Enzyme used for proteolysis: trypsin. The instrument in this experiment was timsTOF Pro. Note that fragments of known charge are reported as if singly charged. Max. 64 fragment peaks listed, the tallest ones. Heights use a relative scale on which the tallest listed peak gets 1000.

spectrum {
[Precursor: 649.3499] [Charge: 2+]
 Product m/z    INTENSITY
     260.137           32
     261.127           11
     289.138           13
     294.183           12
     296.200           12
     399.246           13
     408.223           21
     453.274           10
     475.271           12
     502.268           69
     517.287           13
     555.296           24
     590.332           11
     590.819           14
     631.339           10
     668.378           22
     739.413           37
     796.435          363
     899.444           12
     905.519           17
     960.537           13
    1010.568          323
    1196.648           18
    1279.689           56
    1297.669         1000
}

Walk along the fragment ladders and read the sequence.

The precursor m/z of 649.3499 at charge 2+ translates to a neutral mass of 1296.685 Da.

From the C-terminus, the y series, with water plus one proton (19.018) as its origin:
y2 294.183: +275.165 = a gap that fits F + K (order open)
y? 408.223: +114.040 = perhaps N, or G + G
y? 555.296: +147.073 = F
y? 668.378: +113.082 = L/I
y? 739.413: +71.035 = A
y? 796.435: +57.022 = G
y? 1010.568: +214.133 = a gap that fits L/I + T (order open)
y? 1196.648: +186.080 = W
Remaining mass between the last y ion and MH+: 101.04 = T

Putting the steps together: TW{214.133}GALF{114.040}{275.165}. This is not a full sequence. L = Leu or Ile.

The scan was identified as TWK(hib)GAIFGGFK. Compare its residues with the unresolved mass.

214.133 Da is K(hib), whose residues add up to 214.132.
114.040 Da is GG, whose residues add up to 114.043.
275.165 Da is FK, whose residues add up to 275.163.
Calculated mass 1296.687 Da; observed 1296.685 Da.

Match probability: 90%
Peak assignments:
y2 +FK	294.183
y4 +GG	408.223
y5 +F	555.296
y6 +I	668.378
y7 +A	739.413
y8 +G	796.435
y9 +K(hib)	1010.568
y10 +W	1196.648
b3 +TWK(hib)	502.268
a2	260.137